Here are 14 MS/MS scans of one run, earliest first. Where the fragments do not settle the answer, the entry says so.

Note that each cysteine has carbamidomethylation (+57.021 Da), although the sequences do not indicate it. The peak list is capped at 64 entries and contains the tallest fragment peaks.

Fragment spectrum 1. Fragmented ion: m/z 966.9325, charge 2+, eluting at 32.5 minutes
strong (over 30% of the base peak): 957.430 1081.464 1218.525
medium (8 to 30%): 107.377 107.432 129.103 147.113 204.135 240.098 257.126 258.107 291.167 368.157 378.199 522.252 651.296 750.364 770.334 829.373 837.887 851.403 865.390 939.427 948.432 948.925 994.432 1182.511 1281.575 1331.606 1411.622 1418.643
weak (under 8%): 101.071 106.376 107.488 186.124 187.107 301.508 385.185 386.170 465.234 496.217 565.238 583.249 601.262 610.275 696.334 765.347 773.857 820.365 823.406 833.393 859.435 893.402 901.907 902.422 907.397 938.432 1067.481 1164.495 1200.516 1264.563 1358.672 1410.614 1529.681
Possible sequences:
- EQQQSLHSEDVEGSSSGK at M+1, secure, 99%
Elemental formula: C76H122N24O35 | Protein: Peroxisomal membrane protein PEX16 (PEX16, A0A8V0ZNB2) | Position in protein: 158-175 | Precursor neutral mass: 1931.850 Da (M+1 peak) | Residues the ladder does not order: none
Explained peaks:
y1	147.113
y2	204.135
y3	291.167
y4	378.199
y5	465.234
y6	522.252
y7	651.296
y8	750.364
y9	865.390
y10	994.432
y11	1081.464
y12	1218.525
y13	1331.606
y14	1418.643
y15^2	773.857
y16^2	837.887
y17^2	901.907
b2	258.107
b3	386.170
b5	601.262
b7	851.403
b8	938.432
b9	1067.481
b10	1182.511
b11	1281.575
b12	1410.614
y1-H2O	129.103
y2-H2O	186.124
y2-NH3	187.107
y12-H2O	1200.516
y15-NH3	1529.681
y15-NH3^2	765.347
y16-NH3^2	829.373
y17-NH3^2	893.402
b2-H2O	240.098
b3-H2O	368.157
b4-H2O	496.217
b5-H2O	583.249
b6-H2O	696.334
b7-H2O	833.393
b10-H2O	1164.495
a7	823.406
prec-H2O^2	957.430
internal QQ	257.126
internal QQQ	385.185
imm Q	101.071
b8+i	939.427
b12+i	1411.622

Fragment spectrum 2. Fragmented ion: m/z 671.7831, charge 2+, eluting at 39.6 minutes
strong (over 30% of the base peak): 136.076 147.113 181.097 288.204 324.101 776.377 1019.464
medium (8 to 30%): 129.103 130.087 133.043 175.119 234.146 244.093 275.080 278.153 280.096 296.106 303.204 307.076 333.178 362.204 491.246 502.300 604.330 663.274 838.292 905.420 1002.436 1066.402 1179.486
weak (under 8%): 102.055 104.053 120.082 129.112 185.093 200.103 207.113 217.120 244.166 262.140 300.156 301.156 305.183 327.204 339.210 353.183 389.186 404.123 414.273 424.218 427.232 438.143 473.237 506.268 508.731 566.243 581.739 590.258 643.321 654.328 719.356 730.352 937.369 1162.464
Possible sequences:
- YCNEGDIEGASK, secure, 99%
Elemental formula: C54H83N15O23S | Precursor neutral mass: 1341.552 Da | Residues the ladder does not order: none
Explained peaks:
y1	147.113
y2	234.146
y3	305.183
y4	362.204
y5	491.246
y6	604.330
y7	719.356
y8	776.377
y9	905.420
y10	1019.464
y11	1179.486
b2	324.101
b3	438.143
y1-H2O	129.103
y1-NH3	130.087
y2-NH3	217.120
y5-H2O	473.237
y10-NH3	1002.436
y11-NH3	1162.464
y11-NH3^2	581.739
a2	296.106
prec-NH3^2	663.274
internal NE	244.093
internal CN	275.080
internal IEG	300.156
internal CNE	404.123
imm E	102.055
imm C(cam)	133.043
imm Y	136.076

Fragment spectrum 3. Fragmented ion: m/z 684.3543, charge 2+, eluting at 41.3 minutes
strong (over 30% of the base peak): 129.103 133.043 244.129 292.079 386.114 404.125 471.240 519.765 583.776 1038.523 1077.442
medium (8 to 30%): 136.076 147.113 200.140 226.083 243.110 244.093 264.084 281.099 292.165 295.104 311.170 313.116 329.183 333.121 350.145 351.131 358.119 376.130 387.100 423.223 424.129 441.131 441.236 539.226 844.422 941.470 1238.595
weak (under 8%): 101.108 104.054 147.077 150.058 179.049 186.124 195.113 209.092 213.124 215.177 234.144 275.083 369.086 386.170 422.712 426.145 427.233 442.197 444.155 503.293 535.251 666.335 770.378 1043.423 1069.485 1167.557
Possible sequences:
- KAEPPPEDVTAGR at M+1, secure, 99%
Elemental formula: C58H95N17O21 | Protein: Remodeling and spacing factor 1 (RSF1, A0A8V0XDX9) | Position in protein: 753-765 | Precursor neutral mass: 1366.694 Da (M+1 peak) | Residues the ladder does not order: P6-D8, V9-R13
Explained peaks:
y5	503.293
y8	844.422
y8^2	422.712
y9	941.470
y9^2	471.240
y10	1038.523
y10^2	519.765
y11	1167.557
y12	1238.595
b2	200.140
b3	329.183
b3-H2O	311.170
a1	101.108
internal PPP	292.165

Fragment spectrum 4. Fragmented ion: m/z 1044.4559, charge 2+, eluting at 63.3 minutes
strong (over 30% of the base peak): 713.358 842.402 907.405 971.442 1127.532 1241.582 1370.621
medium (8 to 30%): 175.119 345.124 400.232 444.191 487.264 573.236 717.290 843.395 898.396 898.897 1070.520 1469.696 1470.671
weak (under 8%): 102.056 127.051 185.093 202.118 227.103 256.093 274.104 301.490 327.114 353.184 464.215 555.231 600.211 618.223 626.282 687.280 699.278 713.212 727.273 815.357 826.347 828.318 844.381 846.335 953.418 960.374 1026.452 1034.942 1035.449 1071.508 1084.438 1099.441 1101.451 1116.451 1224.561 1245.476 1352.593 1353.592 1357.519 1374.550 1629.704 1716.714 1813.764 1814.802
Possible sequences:
- GSEPSCVENGVEEPESPQR at M+1, secure, 99%
Elemental formula: C83H131N25O36S | Protein: Microtubule associated protein 1S (MAP1S, A0A8V1AF10) | Position in protein: 751-769 | Precursor neutral mass: 2086.897 Da (M+1 peak) | Residues the ladder does not order: G1-E3, P4-S5, P14-E15, P17-Q18
Explained peaks:
y1	175.119
y3	400.232
y4	487.264
y6	713.358
y7	842.402
y8	971.442
y9	1070.520
y10	1127.532
y11	1241.582
y12	1370.621
y13	1469.696
y14	1629.704
y14^2	815.357
y16^2	907.405
b3	274.104
b6	618.223
b7	717.290
b8	846.335
b9	960.374
b11	1116.451
b13	1374.550
y11-NH3	1224.561
y12-H2O	1352.593
y12-NH3	1353.592
y16-H2O^2	898.396
y16-NH3^2	898.897
b2-H2O	127.051
b3-H2O	256.093
b6-H2O	600.211
b7-H2O	699.278
b8-H2O	828.318
b11-NH3	1099.441
b13-NH3	1357.519
prec-H2O^2	1034.942
prec-NH3^2	1035.449
internal PS	185.093
internal EP	227.103
internal PSC-H2O	327.114
internal PSC	345.124
internal PSCV	444.191
internal PSCVE	573.236
internal PSCVEN	687.280
imm E	102.056

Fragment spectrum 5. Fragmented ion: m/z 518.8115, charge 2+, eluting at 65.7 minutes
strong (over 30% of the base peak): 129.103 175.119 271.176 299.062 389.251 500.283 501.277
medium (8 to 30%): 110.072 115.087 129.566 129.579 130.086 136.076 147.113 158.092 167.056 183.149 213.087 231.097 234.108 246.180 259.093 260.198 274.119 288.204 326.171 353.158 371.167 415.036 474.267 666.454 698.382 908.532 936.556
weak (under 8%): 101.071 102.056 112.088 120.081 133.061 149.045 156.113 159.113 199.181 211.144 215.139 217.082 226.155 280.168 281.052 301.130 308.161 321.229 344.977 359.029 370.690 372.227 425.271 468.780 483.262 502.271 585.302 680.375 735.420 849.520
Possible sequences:
- KPIITIHTN, probable, 90%
Elemental formula: C47H81N13O13 | Protein: Zinc finger MYM-type containing 4 (ZMYM4, A0A8V0YM13) | Position in protein: 404-412 | Precursor neutral mass: 1035.608 Da | Residues the ladder does not order: K1-P2, T5-I6
Explained peaks:
y1	133.061
y2	234.108
y3	371.167
y5	585.302
y6	698.382
b2	226.155
b6	666.454
y2-NH3	217.082
y3-H2O	353.158
y6-H2O	680.375
b3-H2O	321.229
imm H	110.072

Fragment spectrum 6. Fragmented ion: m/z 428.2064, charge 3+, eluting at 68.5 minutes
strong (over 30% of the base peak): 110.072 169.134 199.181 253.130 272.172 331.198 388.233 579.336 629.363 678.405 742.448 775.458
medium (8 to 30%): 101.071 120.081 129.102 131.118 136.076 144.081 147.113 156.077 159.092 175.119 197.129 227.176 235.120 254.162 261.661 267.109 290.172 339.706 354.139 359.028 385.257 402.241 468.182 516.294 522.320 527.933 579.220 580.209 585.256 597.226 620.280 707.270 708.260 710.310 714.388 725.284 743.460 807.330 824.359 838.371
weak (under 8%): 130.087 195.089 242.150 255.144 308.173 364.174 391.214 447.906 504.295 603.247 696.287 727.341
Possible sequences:
- RPM(ox)DSQWIPH, uncertain, 40%
Precursor neutral mass: 1281.597 Da
Explained peaks:
y1	156.077
y2	253.130
b2	254.162
b5	603.247
y2-H2O	235.120
b5-H2O	585.256
imm Q	101.071
imm H	110.072
imm W	159.092

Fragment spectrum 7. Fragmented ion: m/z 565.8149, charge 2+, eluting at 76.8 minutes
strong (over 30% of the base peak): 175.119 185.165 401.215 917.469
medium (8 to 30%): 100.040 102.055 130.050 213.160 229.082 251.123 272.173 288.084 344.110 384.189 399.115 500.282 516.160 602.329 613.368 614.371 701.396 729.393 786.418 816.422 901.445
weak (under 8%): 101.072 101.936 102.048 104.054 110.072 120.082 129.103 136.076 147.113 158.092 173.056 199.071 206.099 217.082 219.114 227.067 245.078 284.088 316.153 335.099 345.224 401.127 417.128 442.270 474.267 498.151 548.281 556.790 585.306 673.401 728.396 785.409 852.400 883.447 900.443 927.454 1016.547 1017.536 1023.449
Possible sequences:
- LVTDVQEAVR at M+1, secure, 99%
Elemental formula: C48H84N14O17 | Precursor neutral mass: 1129.615 Da (M+1 peak) | Residues the ladder does not order: A8-V9
Explained peaks:
y1	175.119
y3	345.224
y4	474.267
y5	602.329
y6	701.396
y7	816.422
y8	917.469
y9	1016.547
b2	213.160
b7	785.409
y1-NH3	158.092
y8-NH3	900.443
a2	185.165
internal TD-H2O	199.071
internal TD	217.082
internal VTD	316.153
imm Q	101.072
imm E	102.055
b7+i	786.418
y8-NH3+i	901.445

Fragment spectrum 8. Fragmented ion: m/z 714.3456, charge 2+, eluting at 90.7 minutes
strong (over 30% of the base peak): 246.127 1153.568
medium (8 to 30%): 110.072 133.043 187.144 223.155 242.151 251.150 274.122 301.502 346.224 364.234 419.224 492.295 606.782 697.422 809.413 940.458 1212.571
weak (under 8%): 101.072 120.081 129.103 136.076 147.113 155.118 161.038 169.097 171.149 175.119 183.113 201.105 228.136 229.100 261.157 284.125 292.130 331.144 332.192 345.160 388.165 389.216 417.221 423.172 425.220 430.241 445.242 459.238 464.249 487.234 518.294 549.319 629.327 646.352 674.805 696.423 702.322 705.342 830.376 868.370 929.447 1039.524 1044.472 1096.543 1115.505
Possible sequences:
- CIGGVMYQVSANK at M+1, secure, 99%
Elemental formula: C60H99N17O19S2 | Precursor neutral mass: 1426.677 Da (M+1 peak) | Residues the ladder does not order: C1-I2
Explained peaks:
y1	147.113
y2	261.157
y3	332.192
y4	419.224
y5	518.294
y6	646.352
y7	809.413
y8	940.458
y9	1039.524
y10	1096.543
y11	1153.568
b2	274.122
b3	331.144
b4	388.165
b5	487.234
y1-H2O	129.103
y6-NH3	629.327
a1	133.043
a2	246.127
a5	459.238
internal QV	228.136
internal YQ	292.130
internal GGVM	345.160
internal MYQ	423.172
imm Q	101.072
imm Y	136.076

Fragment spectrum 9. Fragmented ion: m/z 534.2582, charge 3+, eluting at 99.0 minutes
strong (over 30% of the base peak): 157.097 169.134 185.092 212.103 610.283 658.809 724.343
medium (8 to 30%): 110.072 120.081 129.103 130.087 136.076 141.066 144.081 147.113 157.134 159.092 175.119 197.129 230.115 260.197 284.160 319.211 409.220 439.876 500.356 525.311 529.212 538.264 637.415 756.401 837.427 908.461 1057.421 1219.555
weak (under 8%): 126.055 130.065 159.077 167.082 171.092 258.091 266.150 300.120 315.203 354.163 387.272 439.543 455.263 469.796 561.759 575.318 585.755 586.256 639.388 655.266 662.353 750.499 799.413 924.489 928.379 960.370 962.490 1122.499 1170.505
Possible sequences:
- SPVPPCYHSWELK at M+1, secure, 99%
Elemental formula: C74H106N18O20S | Protein: Gem nuclear organelle associated protein 5 (GEMIN5, A0A8V0YL91) | Position in protein: 1138-1150 | Precursor neutral mass: 1599.753 Da (M+1 peak) | Residues the ladder does not order: S1-P2, C6-Y7, W10-E11
Explained peaks:
y1	147.113
y2	260.197
y4	575.318
y5	662.353
y6	799.413
y8	1122.499
y8^2	561.759
y9	1219.555
y9^2	610.283
y10^2	658.809
y10^3	439.543
b2	185.092
b3	284.160
y1-H2O	129.103
y1-NH3	130.087
b2-H2O	167.082
b3-H2O	266.150
a2	157.097
internal PV-CO	169.134
internal PV	197.129
internal PC	258.091
internal PPCYH	655.266
imm H	110.072
imm Y	136.076
imm W	159.092
y10^3+i	439.876

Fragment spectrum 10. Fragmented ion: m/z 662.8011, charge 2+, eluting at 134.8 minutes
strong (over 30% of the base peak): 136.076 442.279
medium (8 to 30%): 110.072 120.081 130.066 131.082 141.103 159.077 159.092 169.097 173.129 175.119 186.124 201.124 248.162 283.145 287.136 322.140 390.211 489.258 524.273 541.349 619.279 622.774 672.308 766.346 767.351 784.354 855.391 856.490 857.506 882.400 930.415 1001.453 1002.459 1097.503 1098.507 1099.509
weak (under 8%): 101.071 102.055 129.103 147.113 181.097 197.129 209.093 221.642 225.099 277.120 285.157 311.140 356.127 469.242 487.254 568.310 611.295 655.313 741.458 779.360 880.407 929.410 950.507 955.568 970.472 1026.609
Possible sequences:
- SAYFAEMFETK at M+1, secure, 99%
Elemental formula: C61H86N12O19S | Precursor neutral mass: 1323.588 Da (M+1 peak) | Residues the ladder does not order: S1-A2, F8-E9
Explained peaks:
y1	147.113
y2	248.162
y4	524.273
y5	655.313
y6	784.354
y7	855.391
y8	1002.459
b2	159.077
b3	322.140
y1-H2O	129.103
y6-H2O	766.346
a2	131.082
imm E	102.055
imm F	120.081
imm Y	136.076
y6-H2O+i	767.351

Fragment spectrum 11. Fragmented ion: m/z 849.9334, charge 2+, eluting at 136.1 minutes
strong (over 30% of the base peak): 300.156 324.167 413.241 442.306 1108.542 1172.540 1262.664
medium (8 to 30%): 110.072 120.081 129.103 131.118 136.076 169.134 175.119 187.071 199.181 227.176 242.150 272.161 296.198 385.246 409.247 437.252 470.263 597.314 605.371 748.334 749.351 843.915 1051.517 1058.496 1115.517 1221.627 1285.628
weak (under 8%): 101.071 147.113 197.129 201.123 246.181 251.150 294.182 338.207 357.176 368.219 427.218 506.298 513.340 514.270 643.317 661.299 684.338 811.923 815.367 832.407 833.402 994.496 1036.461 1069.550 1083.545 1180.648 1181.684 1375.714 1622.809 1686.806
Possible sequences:
- GEIIIGGPNVSM(ox)GYFK at M+1, secure, 99%
Elemental formula: C77H120N18O23S | Protein: long-chain-fatty-acid--CoA ligase (ACSL4, A0A8V0YSN7) | Position in protein: 517-532 | Precursor neutral mass: 1697.852 Da (M+1 peak) | Residues the ladder does not order: G1-E2, P8-V10, G13-Y14
Explained peaks:
y1	147.113
y2	294.182
y4	514.270
y5	661.299
y6	748.334
y9	1058.496
y10	1115.517
y11	1172.540
y12	1285.628
y12^2	643.317
b2	187.071
b3	300.156
b4	413.241
y1-H2O	129.103
y6-CH4SO	684.338
y9-CH4SO	994.496
y10-CH4SO	1051.517
y11-CH4SO	1108.542
y12-CH4SO	1221.627
y15-H2O	1622.809
y15-H2O^2	811.923
a3	272.161
a4	385.246
internal II-CO	199.181
internal II	227.176
imm F	120.081
imm Y	136.076

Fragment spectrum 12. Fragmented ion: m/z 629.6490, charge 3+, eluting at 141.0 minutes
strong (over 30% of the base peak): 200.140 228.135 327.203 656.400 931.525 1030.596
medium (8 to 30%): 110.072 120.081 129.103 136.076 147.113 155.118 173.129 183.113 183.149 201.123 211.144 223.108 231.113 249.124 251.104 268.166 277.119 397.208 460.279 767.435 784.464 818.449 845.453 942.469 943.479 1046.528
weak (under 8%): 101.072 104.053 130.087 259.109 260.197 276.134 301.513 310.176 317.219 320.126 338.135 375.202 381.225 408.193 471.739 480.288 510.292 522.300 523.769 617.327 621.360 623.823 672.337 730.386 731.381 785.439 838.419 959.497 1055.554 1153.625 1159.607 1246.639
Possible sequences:
- EFISYSISNDIHYGIK at M+1, secure, 99%
Elemental formula: C87H128N20O27 | Protein: Dynein heavy chain, cytosolic (DYNC1H1, F1NKL4) | Position in protein: 103-118 | Precursor neutral mass: 1885.925 Da (M+1 peak) | Residues the ladder does not order: E1-F2, I3-Y5, D10-Y13
Explained peaks:
y1	147.113
y2	260.197
y3	317.219
y7	845.453
y8	959.497
y9	1046.528
y9^2	523.769
y10	1159.607
y11	1246.639
y11^2	623.823
b2	277.119
y1-H2O	129.103
y1-NH3	130.087
y8-NH3	942.469
y8-NH3^2	471.739
b2-H2O	259.109
a2	249.124
prec^2	943.479
internal SYS-H2O	320.126
internal SYS	338.135
imm H	110.072
imm F	120.081
imm Y	136.076

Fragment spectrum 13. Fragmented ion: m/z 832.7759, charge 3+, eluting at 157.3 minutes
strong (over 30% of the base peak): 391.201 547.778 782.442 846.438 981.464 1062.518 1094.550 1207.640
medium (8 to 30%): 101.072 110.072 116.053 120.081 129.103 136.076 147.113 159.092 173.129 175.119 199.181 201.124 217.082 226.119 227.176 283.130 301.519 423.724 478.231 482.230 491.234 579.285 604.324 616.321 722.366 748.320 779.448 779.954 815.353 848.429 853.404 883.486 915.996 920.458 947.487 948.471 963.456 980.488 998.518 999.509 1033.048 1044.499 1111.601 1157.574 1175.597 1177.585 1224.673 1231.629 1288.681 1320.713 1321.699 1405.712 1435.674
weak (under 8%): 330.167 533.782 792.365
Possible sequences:
- GVITHEDTQLIILDTPGLTSPM(ox)K at M+1, secure, 99%
Elemental formula: C109H183N27O37S | Protein: GTPase Era, mitochondrial (ERAL1, Q8JIF5) | Position in protein: 131-153 | Precursor neutral mass: 2495.306 Da (M+1 peak) | Residues the ladder does not order: G1-T8, P16-L18, P21-M22
Explained peaks:
y1	147.113
y3	391.201
y4	478.231
y5	579.285
y8	846.438
y8^2	423.724
y9	947.487
y10	1062.518
y11	1175.597
y12	1288.681
b8	853.404
b9	981.464
b9^2	491.234
b10	1094.550
b10^2	547.778
b11	1207.640
b11^2	604.324
b12	1320.713
y8-CH4SO	782.442
y9-CH4SO	883.486
y10-CH4SO	998.518
y10-H2O	1044.499
y11-CH4SO	1111.601
b9-H2O	963.456
b9-H2O^2	482.230
a2	129.103
internal LI-CO	199.181
internal DT	217.082
internal LI	227.176
internal LDT	330.167
imm Q	101.072
imm H	110.072

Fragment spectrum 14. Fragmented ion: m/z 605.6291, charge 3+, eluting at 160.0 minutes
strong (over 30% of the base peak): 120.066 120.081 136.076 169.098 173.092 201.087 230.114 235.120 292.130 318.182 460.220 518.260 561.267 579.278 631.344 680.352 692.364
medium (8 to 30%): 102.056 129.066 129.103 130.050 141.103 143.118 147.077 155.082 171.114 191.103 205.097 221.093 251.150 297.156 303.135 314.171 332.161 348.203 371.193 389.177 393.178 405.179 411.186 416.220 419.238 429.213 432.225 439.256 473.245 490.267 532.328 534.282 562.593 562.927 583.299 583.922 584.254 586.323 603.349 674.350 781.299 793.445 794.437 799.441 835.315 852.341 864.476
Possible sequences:
- YSNEDTAAVALPHLWQ, probable, 90%
Elemental formula: C82H119N21O26 | Precursor neutral mass: 1813.865 Da | Residues the ladder does not order: Y1-A7, H13-W15
Explained peaks:
y1	147.077
y4	583.299
y5	680.352
y6	793.445
y7	864.476
b7	781.299
b8	852.341
y1-H2O	129.066
y1-NH3	130.050
y3-NH3	429.213
y5-NH3^2	332.161
b8-NH3	835.315
imm E	102.056
imm Y	136.076

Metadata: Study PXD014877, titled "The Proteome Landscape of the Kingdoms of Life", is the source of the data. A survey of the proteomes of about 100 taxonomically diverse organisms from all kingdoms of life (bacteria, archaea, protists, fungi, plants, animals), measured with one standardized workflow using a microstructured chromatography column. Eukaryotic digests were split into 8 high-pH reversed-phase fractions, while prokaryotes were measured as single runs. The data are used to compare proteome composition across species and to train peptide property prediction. The peptides result from digestion with trypsin. Spectra were recorded on Q Exactive using HCD fragmentation.